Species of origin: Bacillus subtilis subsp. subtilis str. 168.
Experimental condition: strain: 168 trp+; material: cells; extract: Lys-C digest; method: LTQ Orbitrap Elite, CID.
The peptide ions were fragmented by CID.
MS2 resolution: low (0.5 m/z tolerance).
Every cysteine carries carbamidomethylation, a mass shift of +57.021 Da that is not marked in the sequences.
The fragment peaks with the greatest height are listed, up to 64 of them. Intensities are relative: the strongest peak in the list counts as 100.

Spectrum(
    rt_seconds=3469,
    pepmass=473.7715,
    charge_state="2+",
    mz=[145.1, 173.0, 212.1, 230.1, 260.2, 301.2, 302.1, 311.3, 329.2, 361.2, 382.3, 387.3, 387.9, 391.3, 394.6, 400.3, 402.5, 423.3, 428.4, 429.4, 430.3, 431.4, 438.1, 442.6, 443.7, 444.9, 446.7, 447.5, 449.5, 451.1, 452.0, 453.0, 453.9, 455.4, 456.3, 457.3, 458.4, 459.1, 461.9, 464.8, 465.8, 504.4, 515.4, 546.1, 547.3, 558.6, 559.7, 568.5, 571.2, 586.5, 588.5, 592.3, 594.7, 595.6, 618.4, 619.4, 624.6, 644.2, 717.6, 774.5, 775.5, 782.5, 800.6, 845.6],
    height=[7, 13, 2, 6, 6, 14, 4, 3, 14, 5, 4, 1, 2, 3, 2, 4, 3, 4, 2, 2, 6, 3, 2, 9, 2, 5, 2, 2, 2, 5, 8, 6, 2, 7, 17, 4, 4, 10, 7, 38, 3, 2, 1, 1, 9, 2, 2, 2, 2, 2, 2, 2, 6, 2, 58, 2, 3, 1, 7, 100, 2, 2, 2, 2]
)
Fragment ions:
774.5  y7
618.4  y5
464.8  p-H2O 2+
329.2  b4
301.2  a4 or y5-H2O 2+
173.0  b2
547.3  y4
717.6  y6
145.1  a2
230.1  b3
260.2  y2
361.2  y3
400.3  b5
382.3  b5-H2O
423.3  y8 2+
311.3  b4-H2O
619.4  y5 isotope
775.5  y7 isotope
Putative IDs:
1. TAGVAWTIK, very high, 99%
PTMs: none | Chemical formula: C44H71N11O12 | Theoretical neutral mass: 945.5284 Da | Precursor error: +0.1 ppm | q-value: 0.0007 | Protein match: Pyrophosphatase PpaX (ppaX, Q9JMQ2) | Residues: 181-189 | Observed mass: 945.528 Da | Order taken from the database: I8-K9